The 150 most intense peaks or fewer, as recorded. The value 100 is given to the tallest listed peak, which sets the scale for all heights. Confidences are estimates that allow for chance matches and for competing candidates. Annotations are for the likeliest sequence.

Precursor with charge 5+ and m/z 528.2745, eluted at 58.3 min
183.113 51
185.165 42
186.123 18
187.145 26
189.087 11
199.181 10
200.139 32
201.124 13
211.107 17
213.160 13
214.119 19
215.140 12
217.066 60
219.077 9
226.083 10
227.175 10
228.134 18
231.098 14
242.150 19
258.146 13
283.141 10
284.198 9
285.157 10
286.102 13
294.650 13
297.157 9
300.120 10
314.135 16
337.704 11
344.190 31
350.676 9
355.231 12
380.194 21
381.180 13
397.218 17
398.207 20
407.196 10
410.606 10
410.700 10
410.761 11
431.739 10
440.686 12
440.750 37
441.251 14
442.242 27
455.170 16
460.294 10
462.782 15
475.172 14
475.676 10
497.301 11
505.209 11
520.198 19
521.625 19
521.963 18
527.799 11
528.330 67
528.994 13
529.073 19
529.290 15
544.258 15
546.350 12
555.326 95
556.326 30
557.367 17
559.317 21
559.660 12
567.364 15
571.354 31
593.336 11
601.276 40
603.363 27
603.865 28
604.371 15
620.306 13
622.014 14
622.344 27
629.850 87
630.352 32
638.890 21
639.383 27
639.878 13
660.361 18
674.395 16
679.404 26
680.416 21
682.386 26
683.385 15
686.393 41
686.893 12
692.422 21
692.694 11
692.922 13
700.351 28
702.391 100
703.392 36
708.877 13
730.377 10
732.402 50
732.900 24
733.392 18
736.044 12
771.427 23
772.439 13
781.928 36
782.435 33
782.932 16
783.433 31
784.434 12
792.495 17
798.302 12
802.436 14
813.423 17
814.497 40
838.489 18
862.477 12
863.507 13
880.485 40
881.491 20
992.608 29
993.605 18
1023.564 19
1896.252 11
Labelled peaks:
y12^2+ 732.402
y5 601.276
y15-NH3^2+ 880.485
y13^2+ 781.928
y13^2+ 13C 782.435
a2 200.139
y6 700.351
y16^3+ 13C 622.344
y12^2+ 13C 732.900
y14^3+ 559.317
b4-H2O 398.207
y13^3+ 521.625
y9 1023.564
y13^3+ 13C 521.963
y14^2+ 838.489
y17^3+ 660.361
b2 228.134
b2-NH3 211.107
y7 813.423
y13^2+ 13C2 782.932
internal GHME 455.170
y4 544.258
y16^3+ 622.014
y2-H2O 258.146
y3 407.196
b3-H2O 297.157
y6^2+ 350.676
Assignment: QVSTENDSTLVHRFPLLVGHMEK (prob. 98%)
Elemental formula: C115H185N33O36S; Theoretical neutral mass: 2636.3381 Da; Mass error: -0.7 ppm; Organism: Mus musculus; Precursor neutral mass: 2636.336 Da
Looks chimeric with: ARVDLFPTDIGLHK [z=3] - b4 442.242, b5 555.326, y5 567.364, y6 682.386, b6 702.391, y7 783.433

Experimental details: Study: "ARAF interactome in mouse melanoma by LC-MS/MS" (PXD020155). Sample: Mus musculus. NP40 lysis; anti-ARAF immunoprecipitation with protein-A magnetic beads; on-bead trypsin/LysC digestion; C18 StageTip desalting; nanoLC on a 50 cm C18 column; Q Exactive HF-X, data-dependent top-20 HCD, label-free. Sample conditions: strain: NRAS-mutated mouse melanoma cells; material: cultured melanoma cells; medium: HAM F-12 with 10% fetal bovine serum; extract: anti-ARAF immunoprecipitation, on-bead tryptic digest. Protein digestion was performed with trypsin. Peptides were fragmented with HCD and the spectra were recorded on Q Exactive HF-X.